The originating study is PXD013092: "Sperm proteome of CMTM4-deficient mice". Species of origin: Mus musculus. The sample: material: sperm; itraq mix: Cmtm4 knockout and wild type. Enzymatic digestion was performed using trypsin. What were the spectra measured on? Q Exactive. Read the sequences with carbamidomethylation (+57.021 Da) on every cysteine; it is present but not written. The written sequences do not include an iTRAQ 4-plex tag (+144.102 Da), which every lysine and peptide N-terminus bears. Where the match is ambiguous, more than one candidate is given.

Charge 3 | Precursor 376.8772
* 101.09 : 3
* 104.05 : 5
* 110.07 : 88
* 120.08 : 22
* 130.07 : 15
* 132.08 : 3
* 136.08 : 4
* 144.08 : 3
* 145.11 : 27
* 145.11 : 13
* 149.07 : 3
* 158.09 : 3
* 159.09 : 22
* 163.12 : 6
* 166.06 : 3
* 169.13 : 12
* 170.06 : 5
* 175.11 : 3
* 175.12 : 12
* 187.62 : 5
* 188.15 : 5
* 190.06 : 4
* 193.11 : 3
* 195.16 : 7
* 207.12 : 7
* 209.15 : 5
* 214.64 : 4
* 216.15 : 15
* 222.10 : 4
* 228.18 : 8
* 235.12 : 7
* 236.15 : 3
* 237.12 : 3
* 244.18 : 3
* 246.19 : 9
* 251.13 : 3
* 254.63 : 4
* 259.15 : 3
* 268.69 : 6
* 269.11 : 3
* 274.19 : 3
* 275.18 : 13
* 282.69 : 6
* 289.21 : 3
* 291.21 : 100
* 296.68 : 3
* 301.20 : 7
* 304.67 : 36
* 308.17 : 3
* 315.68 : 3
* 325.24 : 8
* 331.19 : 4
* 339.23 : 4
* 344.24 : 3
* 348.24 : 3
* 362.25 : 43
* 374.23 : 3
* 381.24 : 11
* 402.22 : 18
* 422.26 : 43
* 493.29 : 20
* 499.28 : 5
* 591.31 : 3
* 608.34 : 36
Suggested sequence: AWPHMAK [0.99]
Molecular formula: C47[13C]6H81N13[15N]2O10S | Monoisotopic mass: 1127.6154 Da | Precursor error: -4.9 ppm | Intensity explained: 51% | Backbone bonds with an ion: 6 of 6 | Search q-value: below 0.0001 | Source protein: Triokinase/FMN cyclase (Tkfc, Q8VC30) | Position in protein: 335-341 | Organism: Mus musculus | Residues whose order the peaks leave open: none
Labelled peaks: 104.05: imm. M, 110.07: imm. H, 145.11: intact tag, 159.09: imm. W, 188.15: a1, 207.12: internal-PH-CO, 216.15: b1, 235.12: internal-PH, 269.11: internal-HM, 274.19: y1-NH3, 291.21: y1, 315.68: y4^2+, 344.24: y2-H2O, 362.25: y2, 374.23: a2, 402.22: b2, 493.29: y3, 499.28: b3